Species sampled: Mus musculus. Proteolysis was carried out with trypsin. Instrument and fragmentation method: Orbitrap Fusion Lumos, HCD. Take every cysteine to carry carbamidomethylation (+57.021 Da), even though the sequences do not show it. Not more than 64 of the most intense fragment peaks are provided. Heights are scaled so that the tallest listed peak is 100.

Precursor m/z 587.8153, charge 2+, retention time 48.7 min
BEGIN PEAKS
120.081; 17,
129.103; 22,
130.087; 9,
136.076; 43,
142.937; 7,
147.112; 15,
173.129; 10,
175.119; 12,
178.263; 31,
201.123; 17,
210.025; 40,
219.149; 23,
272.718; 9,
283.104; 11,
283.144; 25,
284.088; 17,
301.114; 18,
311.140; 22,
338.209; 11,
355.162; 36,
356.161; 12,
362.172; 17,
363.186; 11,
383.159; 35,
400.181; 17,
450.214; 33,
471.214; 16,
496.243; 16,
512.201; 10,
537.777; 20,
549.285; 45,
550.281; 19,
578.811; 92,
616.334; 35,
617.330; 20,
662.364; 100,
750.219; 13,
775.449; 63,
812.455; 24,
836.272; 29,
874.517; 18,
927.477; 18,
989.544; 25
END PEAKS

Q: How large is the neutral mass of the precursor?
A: 1173.616 Da. Working: subtract the proton mass 1.00728 from the m/z, then multiply by 2.

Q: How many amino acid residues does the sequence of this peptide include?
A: It contains 11 residues.

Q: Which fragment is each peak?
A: 175.119 (y1 +R), 363.186 (y3 +GM), 450.214 (y4 +S), 549.285 (y5 +V), 662.364 (y6 +L), 775.449 (y7 +I), 874.517 (y8 +V), 989.544 (y9 +D), 301.114 (b3 +QGD), 400.181 (b4 +V), 812.455 (b8), 283.104 (b3-18), 284.088 (b3-17), 383.159 (b4-17), 496.243 (b5-17), 578.811 (precursor-18(2+))

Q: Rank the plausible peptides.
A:
1) QGDVILVSGMR: 99%

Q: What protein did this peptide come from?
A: Nuclear pore membrane glycoprotein 210-like (Nup210l, Q9D2F7), residues 209 to 219.

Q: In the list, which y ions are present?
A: y1, y3, y4, y5, y6, y7, y8 and y9.

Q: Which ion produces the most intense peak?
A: For m/z 662.364, the assignment is y6: the last 6 residues (LVSGMR), charge 1+.

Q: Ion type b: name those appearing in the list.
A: b3, b4 and b8.